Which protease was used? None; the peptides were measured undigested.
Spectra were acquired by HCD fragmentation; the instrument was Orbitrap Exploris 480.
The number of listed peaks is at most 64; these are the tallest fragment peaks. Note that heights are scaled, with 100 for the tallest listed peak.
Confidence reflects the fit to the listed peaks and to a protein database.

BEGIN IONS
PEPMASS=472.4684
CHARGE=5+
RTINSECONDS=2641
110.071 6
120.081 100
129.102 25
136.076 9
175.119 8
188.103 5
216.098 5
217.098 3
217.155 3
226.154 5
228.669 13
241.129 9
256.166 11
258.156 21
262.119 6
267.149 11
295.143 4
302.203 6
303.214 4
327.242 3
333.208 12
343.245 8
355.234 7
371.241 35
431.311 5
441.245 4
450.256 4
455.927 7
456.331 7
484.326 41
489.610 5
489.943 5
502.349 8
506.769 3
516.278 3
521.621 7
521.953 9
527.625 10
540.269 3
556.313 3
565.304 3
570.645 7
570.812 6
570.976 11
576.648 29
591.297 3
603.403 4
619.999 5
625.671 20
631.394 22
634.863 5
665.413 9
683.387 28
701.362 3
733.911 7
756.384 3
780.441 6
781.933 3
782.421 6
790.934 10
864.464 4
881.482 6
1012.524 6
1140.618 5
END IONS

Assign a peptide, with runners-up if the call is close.
TRILFFNTPKKMTDYAKKR (confidence 0.99)

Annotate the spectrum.
m/z 120.081: immonium F
m/z 136.076: immonium Y
m/z 175.119: y1
m/z 188.103: int. NT-28
m/z 216.098: int. NT
m/z 226.154: int. PK
m/z 241.129: b2-17
m/z 258.156: b2
m/z 262.119: int. FN
m/z 267.149: int. FF-28
m/z 295.143: int. FF
m/z 303.214: y2
m/z 333.208: y5(2+)
m/z 343.245: a3
m/z 371.241: b3
m/z 431.311: y3
m/z 441.245: y7(2+)
m/z 455.927: y11(3+)
m/z 456.331: a4
m/z 484.326: b4
m/z 489.610: y12(3+)
m/z 489.943: y12(3+) 13C
m/z 502.349: y4
m/z 506.769: y8(2+)
m/z 527.625: y13(3+)
m/z 565.304: b14(3+)
m/z 570.812: y9(2+)
m/z 576.648: y14(3+)
m/z 603.403: a5
m/z 625.671: y15(3+)
m/z 631.394: b5
m/z 634.863: y10(2+)
m/z 665.413: y5
m/z 683.387: y11(2+)
m/z 701.362: int. PKKMTD
m/z 733.911: y12(2+)
m/z 780.441: y6
m/z 781.933: y13-18(2+)
m/z 782.421: y13-17(2+)
m/z 790.934: y13(2+)
m/z 864.464: y14(2+)
m/z 881.482: y7
m/z 1012.524: y8
m/z 1140.618: y9

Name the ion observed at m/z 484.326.
m/z 484.326 represents b4, namely the first 4 residues (TRIL), charge 1+.